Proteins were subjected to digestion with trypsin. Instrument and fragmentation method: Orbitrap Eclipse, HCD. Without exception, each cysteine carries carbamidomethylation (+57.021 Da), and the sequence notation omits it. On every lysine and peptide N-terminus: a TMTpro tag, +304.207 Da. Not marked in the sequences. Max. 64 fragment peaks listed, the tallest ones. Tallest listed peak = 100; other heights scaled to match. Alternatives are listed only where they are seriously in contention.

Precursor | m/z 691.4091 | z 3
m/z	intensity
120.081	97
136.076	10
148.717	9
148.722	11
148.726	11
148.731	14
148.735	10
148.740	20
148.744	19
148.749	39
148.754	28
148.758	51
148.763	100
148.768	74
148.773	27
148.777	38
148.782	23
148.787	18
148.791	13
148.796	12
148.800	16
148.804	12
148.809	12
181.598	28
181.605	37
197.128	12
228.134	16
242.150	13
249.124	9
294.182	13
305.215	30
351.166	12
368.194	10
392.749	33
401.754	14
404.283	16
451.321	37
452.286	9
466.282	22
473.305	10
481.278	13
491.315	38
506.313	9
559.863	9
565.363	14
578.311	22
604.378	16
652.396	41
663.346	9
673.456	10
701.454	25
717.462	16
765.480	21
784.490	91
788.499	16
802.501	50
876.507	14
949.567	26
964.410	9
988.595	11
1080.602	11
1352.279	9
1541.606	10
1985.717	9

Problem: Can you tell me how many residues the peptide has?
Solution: Length: 13 residues.

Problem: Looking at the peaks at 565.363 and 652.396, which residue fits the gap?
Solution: The spacing of 87.033 matches serine (S), whose residue mass is 87.032.

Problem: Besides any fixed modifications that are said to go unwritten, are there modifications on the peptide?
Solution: No, nothing to report.

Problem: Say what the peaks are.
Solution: 120.081 is imm F; 305.215 is tag ion; 404.283 is b1; 451.321 is y1; 473.305 is b2-H2O; 491.315 is b2; 565.363 is y2; 652.396 is y3; 673.456 is a4; 701.454 is b4; 765.480 is y4; 784.490 is b5-H2O; 802.501 is b5; 876.507 is y5-NH3; 949.567 is b6; 1080.602 is b7

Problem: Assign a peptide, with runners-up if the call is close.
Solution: VSPLTFMVQLSNK (confident)

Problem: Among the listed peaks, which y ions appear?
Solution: y1, y2, y3 and y4.

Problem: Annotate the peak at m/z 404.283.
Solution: The peak at m/z 404.283 is the ion b1, which here means the first residue (V), charge 1+.